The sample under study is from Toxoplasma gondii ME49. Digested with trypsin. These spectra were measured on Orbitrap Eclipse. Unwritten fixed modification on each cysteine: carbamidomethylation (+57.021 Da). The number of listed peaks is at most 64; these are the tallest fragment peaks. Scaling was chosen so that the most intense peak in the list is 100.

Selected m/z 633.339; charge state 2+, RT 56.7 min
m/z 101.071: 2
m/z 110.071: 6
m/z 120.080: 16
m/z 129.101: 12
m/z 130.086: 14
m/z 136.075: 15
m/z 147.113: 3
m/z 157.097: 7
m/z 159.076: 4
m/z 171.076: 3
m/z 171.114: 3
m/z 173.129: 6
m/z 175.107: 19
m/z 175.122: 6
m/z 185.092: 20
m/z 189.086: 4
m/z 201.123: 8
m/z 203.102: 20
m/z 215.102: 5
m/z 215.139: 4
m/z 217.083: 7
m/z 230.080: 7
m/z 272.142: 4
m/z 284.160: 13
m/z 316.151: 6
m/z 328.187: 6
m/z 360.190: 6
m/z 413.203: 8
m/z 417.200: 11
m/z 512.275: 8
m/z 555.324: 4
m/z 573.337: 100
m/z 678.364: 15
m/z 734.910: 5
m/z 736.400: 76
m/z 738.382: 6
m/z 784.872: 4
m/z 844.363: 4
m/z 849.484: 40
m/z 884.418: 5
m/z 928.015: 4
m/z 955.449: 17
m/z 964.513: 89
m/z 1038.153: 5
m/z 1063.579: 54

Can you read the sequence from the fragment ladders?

The precursor's neutral mass is 1264.663 Da, given m/z 633.339 and charge 2+.

From the C-terminus, the y series, with water plus one proton (19.018) as its origin:
y1 175.122: +156.104 = R
y? 573.337: +398.215 = an open gap
y? 736.400: +163.063 = Y
y? 849.484: +113.084 = L/I
y? 964.513: +115.029 = D
y? 1063.579: +99.066 = V
Step from the last y ion to MH+: 202.09 = a gap consistent with A + M, or T + T

b series read N-terminus first; origin at a proton (1.007):
b2 203.102: +202.095 = a gap consistent with A + M, or T + T
b4 417.200: +214.098 = a gap consistent with D + V

What the steps support is [202.095 Da]VDLY[398.215 Da]R; they leave the rest open. L is written for L/I.

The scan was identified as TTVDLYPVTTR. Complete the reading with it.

202.095: TT, 202.095 by calculation
398.215: PVTT, 398.217 by calculation
Its calculated mass is 1264.666 Da, and the precursor gives 1264.663.

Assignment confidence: 0.99
Fragment annotation:
  136.075 imm(Y)
  173.129 int TV-CO
  175.107 a2
  175.122 y1
  185.092 b2-H2O
  201.123 int TV
  203.102 b2
  215.102 int VD
  284.160 b3-H2O
  316.151 int TVD
  328.187 int VDL
  360.190 y3-NH3
  417.200 b4
  512.275 b5-H2O
  555.324 y5-H2O
  573.337 y5
  736.400 y6
  849.484 y7
  964.513 y8
  1063.579 y9